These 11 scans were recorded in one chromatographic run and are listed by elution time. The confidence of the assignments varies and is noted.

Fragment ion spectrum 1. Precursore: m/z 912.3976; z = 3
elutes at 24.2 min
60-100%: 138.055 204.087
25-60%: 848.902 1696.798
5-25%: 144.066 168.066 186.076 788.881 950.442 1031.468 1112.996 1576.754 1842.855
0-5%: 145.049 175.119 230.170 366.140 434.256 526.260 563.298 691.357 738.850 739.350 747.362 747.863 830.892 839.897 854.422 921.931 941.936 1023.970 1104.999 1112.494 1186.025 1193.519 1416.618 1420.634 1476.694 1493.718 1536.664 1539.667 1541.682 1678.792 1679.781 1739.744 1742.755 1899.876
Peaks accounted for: {"175.119": "y1", "526.260": "y4", "434.256": "b1", "563.298": "b2", "691.357": "b3", "854.422": "b4", "138.055": "HexNAc fragment oxonium", "144.066": "HexNAc fragment oxonium", "168.066": "HexNAc-2H2O oxonium", "186.076": "HexNAc-H2O oxonium", "204.087": "HexNAc oxonium", "366.140": "HexHexNAc oxonium", "747.362": "Y0++", "848.902": "Y1++", "921.931": "Y1+Fuc++", "1031.468": "Y3++", "1112.494": "Y4++", "1193.519": "Y5++", "1493.718": "Y0", "1696.798": "Y1", "1842.855": "Y1+Fuc", "1899.876": "Y2", "747.863": "Y0++ 13C", "1112.996": "Y4++ 13C"}
Proposed sequence: [TMTpro]-EEQYN[Glycan:HexNAc3Hex3Fuc1]STYR
Probability: 0.90
Formula: C106[13C]7H176N18[15N]2O57
Precursor error: +1.7 ppm
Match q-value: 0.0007
Neutral mass: 2734.171 Da
Order not fixed by the main ion series: S6-Y8

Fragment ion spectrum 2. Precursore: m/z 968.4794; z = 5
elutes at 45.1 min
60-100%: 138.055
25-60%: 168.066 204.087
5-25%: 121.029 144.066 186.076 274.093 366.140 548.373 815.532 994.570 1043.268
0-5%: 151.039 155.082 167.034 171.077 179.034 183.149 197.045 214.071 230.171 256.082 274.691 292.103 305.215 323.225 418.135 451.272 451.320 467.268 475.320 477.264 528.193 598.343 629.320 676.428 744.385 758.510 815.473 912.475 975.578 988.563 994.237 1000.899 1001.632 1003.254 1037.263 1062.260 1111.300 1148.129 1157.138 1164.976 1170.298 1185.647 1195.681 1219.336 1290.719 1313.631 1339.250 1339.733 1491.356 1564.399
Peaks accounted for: none
Proposed sequence: unassigned
Neutral mass: 4837.361 Da

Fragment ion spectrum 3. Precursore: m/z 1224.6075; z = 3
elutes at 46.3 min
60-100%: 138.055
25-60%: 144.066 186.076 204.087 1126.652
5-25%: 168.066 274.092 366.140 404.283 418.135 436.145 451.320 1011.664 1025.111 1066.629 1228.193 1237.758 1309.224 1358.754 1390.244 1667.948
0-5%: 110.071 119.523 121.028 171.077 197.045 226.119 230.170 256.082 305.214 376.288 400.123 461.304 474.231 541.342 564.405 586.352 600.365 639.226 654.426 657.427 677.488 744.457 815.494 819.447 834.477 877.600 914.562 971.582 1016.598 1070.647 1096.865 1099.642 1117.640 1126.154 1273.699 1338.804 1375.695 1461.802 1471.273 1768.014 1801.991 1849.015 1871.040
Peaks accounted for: {"451.320": "y1", "564.405": "y2", "677.488": "y3", "877.600": "y5", "404.283": "b1", "541.342": "b2", "654.426": "b3", "376.288": "a1", "138.055": "HexNAc fragment oxonium", "144.066": "HexNAc fragment oxonium", "168.066": "HexNAc-2H2O oxonium", "186.076": "HexNAc-H2O oxonium", "204.087": "HexNAc oxonium", "366.140": "HexHexNAc oxonium", "1025.111": "Y0++", "1126.652": "Y1++", "1228.193": "Y2++", "1309.224": "Y3++", "1390.244": "Y4++", "1471.273": "Y5++", "110.071": "imm. H", "305.214": "whole tag"}
Proposed sequence: [TMTpro]-VHIN[Glycan:HexNAc4Hex5]TTSDSILLK[TMTpro]
Probability: 0.90
Formula: C141[13C]14H261N23[15N]4O72
Precursor error: +1.7 ppm
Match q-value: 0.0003
Neutral mass: 3670.801 Da
Order not fixed by the main ion series: N4-D8, S9-I10

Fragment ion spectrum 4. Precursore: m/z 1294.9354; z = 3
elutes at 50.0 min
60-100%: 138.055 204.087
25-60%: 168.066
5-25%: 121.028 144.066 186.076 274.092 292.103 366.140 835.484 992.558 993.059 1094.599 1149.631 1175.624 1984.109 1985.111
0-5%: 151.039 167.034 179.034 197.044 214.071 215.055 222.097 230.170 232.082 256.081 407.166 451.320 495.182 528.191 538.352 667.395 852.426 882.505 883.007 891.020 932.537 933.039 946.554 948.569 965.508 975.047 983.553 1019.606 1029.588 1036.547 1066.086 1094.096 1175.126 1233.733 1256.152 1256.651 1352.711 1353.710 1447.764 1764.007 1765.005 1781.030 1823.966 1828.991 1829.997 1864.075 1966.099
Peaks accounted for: {"451.320": "y1", "538.352": "y2", "667.395": "y3", "835.484": "y5", "948.569": "y6", "1019.606": "y7", "1233.733": "y9", "946.554": "b6", "138.055": "HexNAc fragment oxonium", "144.066": "HexNAc fragment oxonium", "168.066": "HexNAc-2H2O oxonium", "186.076": "HexNAc-H2O oxonium", "204.087": "HexNAc oxonium", "366.140": "HexHexNAc oxonium", "528.191": "Hex2HexNAc oxonium", "891.020": "Y0++", "992.558": "Y1++", "1094.096": "Y2++", "1175.126": "Y3++", "1256.152": "Y4++", "1781.030": "Y0", "1984.109": "Y1", "993.059": "Y1++ 13C", "1094.599": "Y2++ 13C", "1175.624": "Y3++ 13C", "1256.651": "Y4++ 13C", "1985.111": "Y1 13C"}
Proposed sequence: [TMTpro]-NETLALPAESK[TMTpro] plus an N-glycan near 2102 Da; its composition is open
Probability: 0.90
Neutral mass: 3881.784 Da

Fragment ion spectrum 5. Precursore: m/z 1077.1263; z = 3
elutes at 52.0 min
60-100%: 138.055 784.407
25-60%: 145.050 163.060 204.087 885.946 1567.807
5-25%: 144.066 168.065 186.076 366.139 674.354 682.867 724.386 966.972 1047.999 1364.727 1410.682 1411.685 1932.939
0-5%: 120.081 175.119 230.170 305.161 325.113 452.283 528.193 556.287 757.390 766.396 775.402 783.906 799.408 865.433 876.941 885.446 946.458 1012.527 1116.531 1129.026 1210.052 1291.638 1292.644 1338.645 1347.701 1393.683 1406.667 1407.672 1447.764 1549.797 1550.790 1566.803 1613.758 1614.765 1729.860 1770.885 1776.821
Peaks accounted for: {"175.119": "y1", "556.287": "y4", "799.408": "y7", "452.283": "b1", "305.161": "y2-NH3", "724.386": "y6-H2O", "138.055": "HexNAc fragment oxonium", "144.066": "HexNAc fragment oxonium", "168.065": "HexNAc-2H2O oxonium", "186.076": "HexNAc-H2O oxonium", "204.087": "HexNAc oxonium", "366.139": "HexHexNAc oxonium", "528.193": "Hex2HexNAc oxonium", "682.867": "Y0++", "784.407": "Y1++", "885.946": "Y2++", "966.972": "Y3++", "1047.999": "Y4++", "1129.026": "Y5++", "1364.727": "Y0", "1567.807": "Y1", "1770.885": "Y2", "1932.939": "Y3", "120.081": "imm. F"}
Proposed sequence: [TMTpro]-FN[Glycan:HexNAc2Hex9]GSVSFFR
Probability: 0.90
Formula: C128[13C]7H210N16[15N]2O71
Precursor error: +0.6 ppm
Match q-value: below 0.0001
Neutral mass: 3228.357 Da
Order not fixed by the main ion series: G3-V5, S6-F8

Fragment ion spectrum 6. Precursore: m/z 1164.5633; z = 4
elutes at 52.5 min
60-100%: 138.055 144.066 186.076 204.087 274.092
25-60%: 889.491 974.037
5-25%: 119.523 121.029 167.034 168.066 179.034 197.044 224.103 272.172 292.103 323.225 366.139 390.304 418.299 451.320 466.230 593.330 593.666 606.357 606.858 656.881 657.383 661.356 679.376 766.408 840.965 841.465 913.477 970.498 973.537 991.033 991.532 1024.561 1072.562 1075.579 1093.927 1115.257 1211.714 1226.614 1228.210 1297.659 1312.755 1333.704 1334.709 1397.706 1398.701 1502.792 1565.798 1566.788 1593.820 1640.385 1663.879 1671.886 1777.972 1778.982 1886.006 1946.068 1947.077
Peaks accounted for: {"451.320": "y1", "1211.714": "y8", "606.357": "y8++", "1312.755": "y9", "656.881": "y9++", "840.965": "y13++", "1777.972": "y14", "889.491": "y14++", "593.330": "y14+++", "1946.068": "y16", "973.537": "y16++", "418.299": "b1", "679.376": "b3", "766.408": "b4", "913.477": "b5", "970.498": "b6", "1397.706": "b11", "1565.798": "b13", "1333.704": "b11-CH4SO", "390.304": "a1", "138.055": "HexNAc fragment oxonium", "144.066": "HexNAc fragment oxonium", "168.066": "HexNAc-2H2O oxonium", "186.076": "HexNAc-H2O oxonium", "204.087": "HexNAc oxonium", "274.092": "NeuAc-H2O oxonium", "292.103": "NeuAc oxonium", "366.139": "HexHexNAc oxonium", "1671.886": "Y0++", "466.230": "internal PPGVD", "593.666": "y14+++ 13C", "606.858": "y8++ 13C", "657.383": "y9++ 13C", "841.465": "y13++ 13C", "1334.709": "b11-CH4SO 13C", "1566.788": "b13 13C", "1778.982": "y14 13C", "1947.077": "y16 13C"}
Proposed sequence: [TMTpro]-IM[Oxidation]NSFGPSAATPAPPGVDTPPPSRPEK[TMTpro] with O-linked sugar of composition HexNAc2Hex2NeuAc2 (+1312.455 Da) (unlocalised)
Probability: 0.90
Neutral mass: 4654.224 Da

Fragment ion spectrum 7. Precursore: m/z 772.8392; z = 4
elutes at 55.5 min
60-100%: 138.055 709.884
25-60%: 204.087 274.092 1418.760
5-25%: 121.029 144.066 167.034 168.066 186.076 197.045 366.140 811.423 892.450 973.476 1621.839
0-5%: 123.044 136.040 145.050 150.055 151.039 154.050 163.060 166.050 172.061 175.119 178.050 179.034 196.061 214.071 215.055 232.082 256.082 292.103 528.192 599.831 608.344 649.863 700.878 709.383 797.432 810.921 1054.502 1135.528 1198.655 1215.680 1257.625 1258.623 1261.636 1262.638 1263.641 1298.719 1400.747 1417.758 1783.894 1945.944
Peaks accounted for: {"175.119": "y1", "797.432": "y7", "138.055": "HexNAc fragment oxonium", "144.066": "HexNAc fragment oxonium", "168.066": "HexNAc-2H2O oxonium", "186.076": "HexNAc-H2O oxonium", "204.087": "HexNAc oxonium", "274.092": "NeuAc-H2O oxonium", "292.103": "NeuAc oxonium", "366.140": "HexHexNAc oxonium", "528.192": "Hex2HexNAc oxonium", "608.344": "Y0++", "709.884": "Y1++", "811.423": "Y2++", "892.450": "Y3++", "973.476": "Y4++", "1054.502": "Y5++", "1215.680": "Y0", "1418.760": "Y1", "1621.839": "Y2", "1783.894": "Y3", "1945.944": "Y4"}
Proposed sequence: [TMTpro]-N[Glycan:HexNAc3Hex6NeuAc1]GSLFAFR
Probability: 0.90
Formula: C121[13C]7H203N17[15N]2O67
Precursor error: +1.3 ppm
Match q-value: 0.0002
Neutral mass: 3087.328 Da
Order not fixed by the main ion series: G2-F7

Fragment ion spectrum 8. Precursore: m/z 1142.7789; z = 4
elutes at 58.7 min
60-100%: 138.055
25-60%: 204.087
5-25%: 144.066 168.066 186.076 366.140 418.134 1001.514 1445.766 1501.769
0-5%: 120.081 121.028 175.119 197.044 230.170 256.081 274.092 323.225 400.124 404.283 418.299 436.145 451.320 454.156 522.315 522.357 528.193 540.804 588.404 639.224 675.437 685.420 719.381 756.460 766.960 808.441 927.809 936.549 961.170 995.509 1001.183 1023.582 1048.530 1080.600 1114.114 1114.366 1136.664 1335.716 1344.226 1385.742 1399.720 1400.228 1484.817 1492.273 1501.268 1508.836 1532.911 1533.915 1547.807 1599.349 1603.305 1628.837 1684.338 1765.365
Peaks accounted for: {"451.320": "y1", "522.357": "y2", "685.420": "y3", "756.460": "y4", "1080.600": "b6", "540.804": "b6++", "719.381": "b9++", "138.055": "HexNAc fragment oxonium", "144.066": "HexNAc fragment oxonium", "168.066": "HexNAc-2H2O oxonium", "186.076": "HexNAc-H2O oxonium", "204.087": "HexNAc oxonium", "366.140": "HexHexNAc oxonium", "528.193": "Hex2HexNAc oxonium", "1001.183": "Y1+++", "1399.720": "Y0++", "1501.268": "Y1++", "120.081": "imm. F", "1001.514": "Y1+++ 13C", "1400.228": "Y0++ 13C", "1501.769": "Y1++ 13C"}
Proposed sequence: [TMTpro]-YELRVDLEDFENNTAYAK[TMTpro] with an N-glycan of about 1769 Da, composition not settled, taking the precursor as the M+1 isotope peak
Probability: 0.90
Neutral mass: 4567.086 Da

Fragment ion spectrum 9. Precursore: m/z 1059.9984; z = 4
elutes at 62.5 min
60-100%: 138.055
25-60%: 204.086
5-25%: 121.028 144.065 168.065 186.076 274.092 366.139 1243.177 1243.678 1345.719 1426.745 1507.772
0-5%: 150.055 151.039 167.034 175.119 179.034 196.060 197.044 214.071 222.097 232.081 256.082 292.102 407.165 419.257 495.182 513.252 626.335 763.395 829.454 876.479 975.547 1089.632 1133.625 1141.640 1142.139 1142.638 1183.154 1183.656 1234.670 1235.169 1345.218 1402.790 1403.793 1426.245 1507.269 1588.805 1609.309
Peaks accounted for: {"175.119": "y1", "513.252": "y4", "626.335": "y5", "763.395": "y6", "876.479": "y7", "975.547": "y8", "1402.790": "y12", "419.257": "b1", "138.055": "HexNAc fragment oxonium", "144.065": "HexNAc fragment oxonium", "168.065": "HexNAc-2H2O oxonium", "186.076": "HexNAc-H2O oxonium", "204.086": "HexNAc oxonium", "274.092": "NeuAc-H2O oxonium", "292.102": "NeuAc oxonium", "366.139": "HexHexNAc oxonium", "1141.640": "Y0++", "1243.177": "Y1++", "1142.139": "Y0++ 13C", "1142.638": "Y0++ 13C2", "1403.793": "y12 13C"}
Proposed sequence: [TMTpro]-NSFN[Glycan:HexNAc5Hex4NeuAc1]ISNLLVLHLSHNR
Probability: 0.90
Formula: C170[13C]7H287N35[15N]2O81
Precursor error: -0.2 ppm
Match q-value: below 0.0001
Neutral mass: 4235.964 Da
Order not fixed by the main ion series: S2-I5, S6-L9, S14-N16

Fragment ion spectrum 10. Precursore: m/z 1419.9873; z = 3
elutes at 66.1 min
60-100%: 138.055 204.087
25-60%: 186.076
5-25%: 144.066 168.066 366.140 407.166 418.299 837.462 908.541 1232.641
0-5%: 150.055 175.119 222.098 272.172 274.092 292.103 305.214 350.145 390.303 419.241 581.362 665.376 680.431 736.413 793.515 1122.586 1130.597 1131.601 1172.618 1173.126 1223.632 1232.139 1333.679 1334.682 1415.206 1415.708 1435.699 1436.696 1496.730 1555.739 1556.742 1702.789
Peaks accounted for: {"175.119": "y1", "272.172": "y2", "419.241": "y3", "665.376": "y5", "736.413": "y6", "837.462": "y7", "418.299": "b1", "581.362": "b2", "680.431": "b3", "793.515": "b4", "908.541": "b5", "390.303": "a1", "138.055": "HexNAc fragment oxonium", "144.066": "HexNAc fragment oxonium", "168.066": "HexNAc-2H2O oxonium", "186.076": "HexNAc-H2O oxonium", "204.087": "HexNAc oxonium", "274.092": "NeuAc-H2O oxonium", "292.103": "NeuAc oxonium", "366.140": "HexHexNAc oxonium", "1130.597": "Y0++", "1232.139": "Y1++", "1333.679": "Y2++", "305.214": "whole tag", "1232.641": "Y1++ 13C"}
Proposed sequence: [TMTpro]-IYVLDGTQN[Glycan:HexNAc6Hex3NeuAc1]DTAFVFPR at M+2
Probability: 0.90
Formula: C175[13C]7H284N30[15N]2O83
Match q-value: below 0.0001
Neutral mass: 4256.940 Da (M+2 peak)
Order not fixed by the main ion series: G6-D10, F13-V14

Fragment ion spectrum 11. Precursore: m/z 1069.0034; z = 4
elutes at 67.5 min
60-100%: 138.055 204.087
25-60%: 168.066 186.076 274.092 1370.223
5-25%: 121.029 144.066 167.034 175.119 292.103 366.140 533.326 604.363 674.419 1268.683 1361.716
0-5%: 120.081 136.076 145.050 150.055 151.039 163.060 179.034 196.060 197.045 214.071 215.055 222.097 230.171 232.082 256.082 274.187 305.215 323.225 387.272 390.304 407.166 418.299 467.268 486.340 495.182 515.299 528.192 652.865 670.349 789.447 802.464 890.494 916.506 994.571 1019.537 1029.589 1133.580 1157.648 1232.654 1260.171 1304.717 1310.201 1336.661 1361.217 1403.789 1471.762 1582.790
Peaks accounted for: {"175.119": "y1", "274.187": "y2", "387.272": "y3", "486.340": "y4", "674.419": "y6", "789.447": "y7", "890.494": "y8", "1019.537": "y9", "1133.580": "y10", "1232.654": "y11", "418.299": "b1", "533.326": "b2", "604.363": "b3", "802.464": "b5", "916.506": "b6", "1029.589": "b7", "1157.648": "b8", "1304.717": "b9", "1403.789": "b10", "1361.716": "y12-H2O", "390.304": "a1", "138.055": "HexNAc fragment oxonium", "144.066": "HexNAc fragment oxonium", "168.066": "HexNAc-2H2O oxonium", "186.076": "HexNAc-H2O oxonium", "204.087": "HexNAc oxonium", "366.140": "HexHexNAc oxonium", "528.192": "Hex2HexNAc oxonium", "1268.683": "Y0++", "1370.223": "Y1++", "1471.762": "Y2++", "120.081": "imm. F", "305.215": "whole tag"}
Proposed sequence: [TMTpro]-LDAPTNLQFVNETDSTVLVR with an N-glycan of about 1737 Da, composition not settled
Probability: 0.90
Neutral mass: 4271.984 Da

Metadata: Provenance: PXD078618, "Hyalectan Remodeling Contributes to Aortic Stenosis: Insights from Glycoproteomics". The sample was sourced from Homo sapiens. Proteins were cut into peptides with trypsin. Acquired on Orbitrap Ascend with HCD.